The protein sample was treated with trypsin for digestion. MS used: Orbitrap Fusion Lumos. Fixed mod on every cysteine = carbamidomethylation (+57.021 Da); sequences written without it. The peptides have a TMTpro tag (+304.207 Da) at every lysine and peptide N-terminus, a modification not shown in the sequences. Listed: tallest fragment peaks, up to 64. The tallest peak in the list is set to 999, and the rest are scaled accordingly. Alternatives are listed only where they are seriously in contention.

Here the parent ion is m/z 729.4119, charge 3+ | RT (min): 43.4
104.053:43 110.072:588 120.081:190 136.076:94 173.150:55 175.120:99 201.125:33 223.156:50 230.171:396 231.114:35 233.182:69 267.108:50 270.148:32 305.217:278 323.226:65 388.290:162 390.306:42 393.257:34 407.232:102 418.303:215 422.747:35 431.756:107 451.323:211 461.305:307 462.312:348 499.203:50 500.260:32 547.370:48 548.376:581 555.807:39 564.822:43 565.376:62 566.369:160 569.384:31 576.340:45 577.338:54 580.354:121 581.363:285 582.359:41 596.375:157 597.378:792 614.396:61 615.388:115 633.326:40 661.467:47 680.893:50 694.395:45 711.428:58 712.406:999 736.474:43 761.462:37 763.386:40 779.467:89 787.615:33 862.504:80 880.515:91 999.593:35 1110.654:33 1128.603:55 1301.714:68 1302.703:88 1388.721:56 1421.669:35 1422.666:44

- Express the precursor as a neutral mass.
  Neutral mass = 3 × (m/z − 1.00728) = 2185.214 Da.

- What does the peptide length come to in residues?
  Length: 13 residues.

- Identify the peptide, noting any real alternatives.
  IYPTTFTMEHIPK (secure, 99%)

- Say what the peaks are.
    110.072 immonium H
  548.376 y_2
  581.363 b_2
  305.217 tag ion
  418.303 b_1
  451.323 y_1
  120.081 immonium F
  136.076 immonium Y
  880.515 b_5
  779.467 b_4
  862.504 b_5-H2O
  1388.721 b_9
  499.203 internal-TMEH
  661.467 y_3
  104.053 immonium M
  390.306 a_1
  763.386 b_10(2+)
  761.462 b_4-H2O

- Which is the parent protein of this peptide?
  SUN domain-containing protein 1 (Sun1, Q9D666), residues 815 to 827.